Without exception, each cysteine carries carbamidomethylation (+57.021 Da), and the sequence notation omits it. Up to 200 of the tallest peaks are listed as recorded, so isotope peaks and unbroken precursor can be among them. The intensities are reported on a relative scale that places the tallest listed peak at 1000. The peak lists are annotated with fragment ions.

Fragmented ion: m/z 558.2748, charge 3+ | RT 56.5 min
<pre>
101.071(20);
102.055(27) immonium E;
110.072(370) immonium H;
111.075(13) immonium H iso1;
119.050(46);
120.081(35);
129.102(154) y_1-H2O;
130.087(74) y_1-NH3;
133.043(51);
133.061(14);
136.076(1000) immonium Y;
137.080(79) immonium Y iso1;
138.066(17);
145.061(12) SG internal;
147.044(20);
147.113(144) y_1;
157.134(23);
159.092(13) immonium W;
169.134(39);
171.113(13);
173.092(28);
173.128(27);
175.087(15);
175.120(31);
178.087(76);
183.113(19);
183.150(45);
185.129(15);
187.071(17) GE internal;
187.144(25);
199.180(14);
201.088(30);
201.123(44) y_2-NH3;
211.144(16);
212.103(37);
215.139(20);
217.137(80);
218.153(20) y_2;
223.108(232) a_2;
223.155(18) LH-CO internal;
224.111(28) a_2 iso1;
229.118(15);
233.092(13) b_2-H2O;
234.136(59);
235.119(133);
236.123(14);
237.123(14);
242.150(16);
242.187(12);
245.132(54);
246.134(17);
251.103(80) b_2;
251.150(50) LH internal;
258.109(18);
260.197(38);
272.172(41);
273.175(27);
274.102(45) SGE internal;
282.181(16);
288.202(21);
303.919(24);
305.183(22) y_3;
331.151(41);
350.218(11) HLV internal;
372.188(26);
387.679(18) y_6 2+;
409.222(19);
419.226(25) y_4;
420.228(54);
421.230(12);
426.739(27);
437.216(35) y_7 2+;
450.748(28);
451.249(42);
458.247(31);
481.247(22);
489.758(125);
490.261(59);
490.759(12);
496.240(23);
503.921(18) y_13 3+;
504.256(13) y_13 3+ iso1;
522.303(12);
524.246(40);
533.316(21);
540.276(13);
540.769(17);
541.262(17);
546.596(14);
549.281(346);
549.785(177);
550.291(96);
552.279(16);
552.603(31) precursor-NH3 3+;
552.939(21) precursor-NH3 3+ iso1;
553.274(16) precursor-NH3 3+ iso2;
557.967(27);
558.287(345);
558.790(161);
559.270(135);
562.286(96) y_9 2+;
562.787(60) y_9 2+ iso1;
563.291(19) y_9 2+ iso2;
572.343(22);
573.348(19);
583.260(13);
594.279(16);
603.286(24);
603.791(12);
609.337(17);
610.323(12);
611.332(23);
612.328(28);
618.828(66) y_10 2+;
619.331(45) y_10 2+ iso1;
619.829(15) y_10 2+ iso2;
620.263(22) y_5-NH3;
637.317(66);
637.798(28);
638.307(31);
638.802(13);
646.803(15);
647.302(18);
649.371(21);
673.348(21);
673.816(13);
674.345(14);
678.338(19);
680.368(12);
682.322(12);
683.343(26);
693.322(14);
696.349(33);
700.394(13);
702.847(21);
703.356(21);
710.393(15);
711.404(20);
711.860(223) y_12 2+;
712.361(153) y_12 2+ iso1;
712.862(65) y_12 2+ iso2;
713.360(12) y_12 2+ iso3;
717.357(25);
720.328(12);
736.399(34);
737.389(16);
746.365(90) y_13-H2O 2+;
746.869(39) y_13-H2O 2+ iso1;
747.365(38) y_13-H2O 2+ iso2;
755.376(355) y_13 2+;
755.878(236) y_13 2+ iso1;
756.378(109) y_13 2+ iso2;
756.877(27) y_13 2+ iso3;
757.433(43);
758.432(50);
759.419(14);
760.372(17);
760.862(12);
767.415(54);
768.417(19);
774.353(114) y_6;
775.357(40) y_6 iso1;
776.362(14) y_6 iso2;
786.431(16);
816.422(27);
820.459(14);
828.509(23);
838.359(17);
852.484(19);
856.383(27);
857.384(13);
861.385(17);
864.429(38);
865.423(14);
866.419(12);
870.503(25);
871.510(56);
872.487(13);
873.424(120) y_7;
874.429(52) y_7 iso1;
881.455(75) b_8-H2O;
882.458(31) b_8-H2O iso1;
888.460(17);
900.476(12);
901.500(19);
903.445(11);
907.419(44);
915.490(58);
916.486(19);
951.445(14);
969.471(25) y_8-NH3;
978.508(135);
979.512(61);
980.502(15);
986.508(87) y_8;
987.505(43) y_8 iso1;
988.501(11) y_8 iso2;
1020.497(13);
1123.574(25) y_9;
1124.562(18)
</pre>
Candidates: {"YSGELHLVHW[Dioxidation]NSAK": "good"}
PTMs: dioxidation on W10
Elemental formula: C75H109N21O23
Monoisotopic mass: 1671.8005 Da
Neutral mass: 1671.803 Da
Residues the ladder does not order: G3-E4, H9-W10

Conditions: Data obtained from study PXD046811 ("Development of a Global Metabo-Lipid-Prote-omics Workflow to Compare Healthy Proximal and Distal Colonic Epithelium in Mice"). The sample originates from Mus musculus. Sample details: genotype: wild type; health: healthy. The proteins were cleaved with trypsin. Instrument: Q Exactive HF-X; fragmentation: HCD.